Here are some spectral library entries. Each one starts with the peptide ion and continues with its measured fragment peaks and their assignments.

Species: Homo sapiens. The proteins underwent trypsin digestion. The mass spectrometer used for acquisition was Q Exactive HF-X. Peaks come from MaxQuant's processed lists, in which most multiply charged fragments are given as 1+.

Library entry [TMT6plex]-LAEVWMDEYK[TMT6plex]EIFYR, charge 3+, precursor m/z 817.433
102.055  3 "Imm-E"
104.053  3 "Imm-M"
110.071  15
112.087  3 "Imm-R-NH3"
116.071  2
120.081  12 "Imm-F"
136.062  3
136.076  15 "Imm-Y"
157.133  3
158.093  2 "y1-NH3"
159.092  18 "Imm-W"
159.134  2
173.150  3
175.119  25 "y1"
175.156  2
176.160  3
178.053  2
183.113  2
185.129  3
186.153  3
188.160  3
195.113  2
201.087  6 "int. AE"
210.025  2
214.119  2
230.170  55 "tag ion"
233.165  2
248.181  2
283.144  2 "int. FY-CO"
300.156  4 "int. AEV"
301.114  3
304.030  2
311.138  2 "int. FY"
315.259  9 "a1"
321.156  3 "y2-NH3"
329.239  2
338.183  3 "y2"
343.254  18 "b1"
372.726  2
376.276  11
386.296  2 "a2"
414.292  9 "b2"
429.268  4
465.288  2
472.297  2
477.324  3
485.252  5 "y3"
487.308  2 "int. K[TMT6plex]E"
515.340  3 "a3"
543.335  30 "b3"
548.273  2
579.824  2
598.335  9 "y4"
605.382  2
614.409  3 "a4"
631.361  4
642.403  25 "b4"
650.372  2 "int. EYK[TMT6plex]"
720.409  2
727.377  4 "y5"
732.448  2
744.446  13
807.442  6
812.413  2
828.482  11 "b5"
857.530  4
920.526  2
970.029  2
991.536  5
1043.590  2
1067.599  2 "y6-NH3"
1074.549  13 "b7"
1111.566  4
1138.572  7
1157.635  5
1203.593  4 "b8"
1219.616  3
1247.699  12 "y7"
1270.722  6
1358.733  4 "y8-H2O"
1376.743  34 "y8"
1491.767  9 "y9"
1590.976  4
1616.948  5
1622.806  5 "y10"
1633.978  7
1653.760  2
1723.915  6 "b10"
1808.887  9 "y11"
1824.962  5 "a11"
1852.960  13 "b11"
1907.957  8 "y12"
1953.068  2
1966.043  7 "b12"
2036.994  3 "y13"
2108.037  16 "y14"
2114.112  4
2139.031  2
2294.161  57
2450.285  100 "parent"
How sure: near certain

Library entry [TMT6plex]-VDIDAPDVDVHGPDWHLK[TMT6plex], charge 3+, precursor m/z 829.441
101.071  3
102.055  3
104.053  3
110.071  100 "Imm-H"
115.086  3
120.081  19
136.076  16
155.126  3
159.092  7 "Imm-W"
166.061  6
167.081  3
167.093  3 "int. HG-CO"
173.150  5
175.119  8
176.160  3
195.088  13 "int. HG"
209.140  5 "int. VH-CO"
213.087  21 "int. PD"
213.283  19
215.102  3 "int. DV"
220.108  3
230.170  69 "tag ion"
236.091  3
237.135  11 "int. VH"
248.180  6
251.099  4
264.087  7
270.109  9 "int. GPD"
289.162  6
294.156  4 "int. VHG"
301.243  14 "a1"
312.155  5 "int. PDV"
324.145  5 "int. WH"
329.238  18 "b1"
333.108  13
343.254  4
351.118  5
352.161  3 "int. DVH"
376.275  78 "y1"
407.167  13 "int. HGPD"
410.747  4
427.184  34 "int. PDVD"
442.323  3
444.265  47 "b2"
463.307  7
480.176  6
489.360  62 "y2"
498.219  4
508.230  3
529.354  4 "a3"
557.350  14 "b3"
561.356  3
565.251  9
593.247  13
626.419  54 "y3"
648.388  4
672.377  93 "b4"
678.336  4
688.300  4
693.398  3
706.330  6
715.419  6 "a5"
720.414  4
743.414  73 "b5"
745.391  11
791.449  4
795.471  4 "y4-NH3"
801.384  5
812.498  52 "y4"
843.389  3
876.432  7
909.459  3
917.454  4
920.489  6
927.528  4 "y5"
955.493  43 "b7"
968.428  5
996.496  3
997.503  8
1023.503  3
1024.578  42 "y6"
1054.562  9 "b8"
1064.537  3
1081.599  93 "y7"
1151.576  3 "b9-H2O"
1165.591  3
1169.590  94 "b9"
1218.658  58 "y8"
1240.662  3 "a10"
1268.656  32 "b10"
1317.726  13 "y9"
1405.715  14 "b11"
1432.750  4 "y10"
1462.739  7 "b12"
1674.819  12 "b14"
1743.900  3 "y13"
1814.937  5 "y14"
2331.175  7
2468.287  3
2486.306  22 "parent"
How sure: near certain